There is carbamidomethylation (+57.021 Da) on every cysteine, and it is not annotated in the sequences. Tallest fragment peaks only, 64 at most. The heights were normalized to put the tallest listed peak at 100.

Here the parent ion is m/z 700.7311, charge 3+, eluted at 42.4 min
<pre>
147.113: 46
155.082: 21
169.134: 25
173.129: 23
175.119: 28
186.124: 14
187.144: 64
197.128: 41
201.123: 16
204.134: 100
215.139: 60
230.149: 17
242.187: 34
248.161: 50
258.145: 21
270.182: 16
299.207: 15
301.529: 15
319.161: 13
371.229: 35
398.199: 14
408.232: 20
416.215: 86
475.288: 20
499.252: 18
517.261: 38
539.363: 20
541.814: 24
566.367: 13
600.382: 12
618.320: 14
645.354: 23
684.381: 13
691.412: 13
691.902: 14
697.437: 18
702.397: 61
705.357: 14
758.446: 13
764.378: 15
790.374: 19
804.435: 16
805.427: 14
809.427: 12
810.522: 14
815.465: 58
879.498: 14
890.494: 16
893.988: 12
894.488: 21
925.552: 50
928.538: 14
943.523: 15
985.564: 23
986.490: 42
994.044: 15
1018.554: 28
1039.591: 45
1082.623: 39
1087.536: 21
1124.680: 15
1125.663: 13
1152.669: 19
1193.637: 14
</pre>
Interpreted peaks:
* 147.113 = y_1
* 155.082 = int(PG)
* 173.129 = int(TV-CO)
* 186.124 = y_2-H2O
* 187.144 = a_2
* 197.128 = b_2-H2O
* 201.123 = int(TV)
* 204.134 = y_2
* 215.139 = b_2
* 230.149 = int(KT)
* 242.187 = int(IK)
* 258.145 = int(TVG)
* 270.182 = int(VGI)
* 299.207 = int(GIK)
* 319.161 = y_3
* 371.229 = b_4
* 398.199 = y_4-H2O
* 408.232 = y_8++
* 416.215 = y_4
* 499.252 = y_5-H2O
* 517.261 = y_5
* 541.814 = y_11++
* 566.367 = int(PGLGLK)
* 645.354 = y_6
* 758.446 = y_7
* 815.465 = y_8
* 890.494 = b_8
* 893.988 = y_17++
* 894.488 = y_17++ isotope
* 928.538 = y_9
* 943.523 = y_18++
* 985.564 = y_10
* 994.044 = y_19++
* 1018.554 = b_9
* 1082.623 = y_11
* 1193.637 = y_12-NH3
What it could be:
1) ITVGIKYDQPGLGLKTPDGK (very high, 99%)
Chemical formula: C95H158N24O29
Calculated monoisotopic mass: 2099.1627 Da
Matched intensity: 62%
Bonds covered: 16 of 19
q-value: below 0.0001
Stretches of unproven order: I5-D8

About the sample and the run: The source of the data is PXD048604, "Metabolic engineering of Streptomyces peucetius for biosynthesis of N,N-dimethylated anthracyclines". Sample origin: Streptomyces peucetius subsp. caesius. Peptides were produced with trypsin as the protease. Instrument and fragmentation method: Q Exactive HF, HCD.